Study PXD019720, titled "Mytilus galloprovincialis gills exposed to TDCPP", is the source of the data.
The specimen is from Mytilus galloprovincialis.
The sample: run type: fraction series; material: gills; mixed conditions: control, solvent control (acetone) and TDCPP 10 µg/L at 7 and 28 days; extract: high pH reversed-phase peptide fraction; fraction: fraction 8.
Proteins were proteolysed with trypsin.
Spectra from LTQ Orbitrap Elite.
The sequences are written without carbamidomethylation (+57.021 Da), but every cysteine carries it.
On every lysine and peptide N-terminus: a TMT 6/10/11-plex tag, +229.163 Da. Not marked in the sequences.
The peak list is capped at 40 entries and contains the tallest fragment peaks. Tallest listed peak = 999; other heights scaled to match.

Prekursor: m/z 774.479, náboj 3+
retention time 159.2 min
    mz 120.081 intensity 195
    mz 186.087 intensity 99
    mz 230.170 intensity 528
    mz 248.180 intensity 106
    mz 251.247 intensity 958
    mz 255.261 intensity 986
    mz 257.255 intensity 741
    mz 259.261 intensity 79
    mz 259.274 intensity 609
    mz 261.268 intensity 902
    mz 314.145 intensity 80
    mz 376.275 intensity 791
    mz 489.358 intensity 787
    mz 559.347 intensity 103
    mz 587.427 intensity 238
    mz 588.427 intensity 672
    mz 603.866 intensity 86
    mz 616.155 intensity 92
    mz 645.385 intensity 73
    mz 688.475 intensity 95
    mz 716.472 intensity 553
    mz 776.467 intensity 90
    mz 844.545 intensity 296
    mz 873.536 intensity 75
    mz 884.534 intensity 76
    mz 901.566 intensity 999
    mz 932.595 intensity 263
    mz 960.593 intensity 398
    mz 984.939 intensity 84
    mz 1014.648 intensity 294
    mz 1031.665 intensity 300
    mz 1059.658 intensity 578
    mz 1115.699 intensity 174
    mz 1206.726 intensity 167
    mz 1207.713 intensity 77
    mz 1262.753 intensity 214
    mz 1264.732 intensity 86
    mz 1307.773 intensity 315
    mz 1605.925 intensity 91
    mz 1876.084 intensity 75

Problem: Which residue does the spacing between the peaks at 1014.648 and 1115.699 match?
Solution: It works out to 101.051, which fits threonine (T) (residue mass 101.048).

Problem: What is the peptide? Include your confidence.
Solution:
- KEPFVFTLGAGQVIK (99%)

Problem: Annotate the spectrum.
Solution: y(7) (901.57), y(1) (376.28), y(2) (489.36), y(3) (588.43), b(5) (1059.66), b(2) (716.47), whole tag (230.17), b(4) (960.59), b(7) (1307.77), a(5) (1031.67), y(6) (844.55), y(8) (1014.65), a(4) (932.60), b(1) (587.43), y(10) (1262.75), F immonium (120.08), y(9) (1115.70), b(6) (1206.73), internal GQ (186.09), a(2) (688.48), b(11) (1605.93), b(6)++ (603.87), internal GAGQ (314.15), y(7)-NH3 (884.53), b(7)-H2O++ (645.39)

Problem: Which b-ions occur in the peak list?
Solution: b1, b2, b4, b5, b6, b7 and b11.

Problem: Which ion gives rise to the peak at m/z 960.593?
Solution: Peak at m/z 960.593, assigned b(4): the first 4 residues (KEPF), charge 1+.

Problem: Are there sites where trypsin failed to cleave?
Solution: 1 missed: after K1.

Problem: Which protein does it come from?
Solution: peptidylprolyl isomerase (AM593_10491, A0A3R5TR15), residues 81 to 95; number of other genes with the same peptide: 1.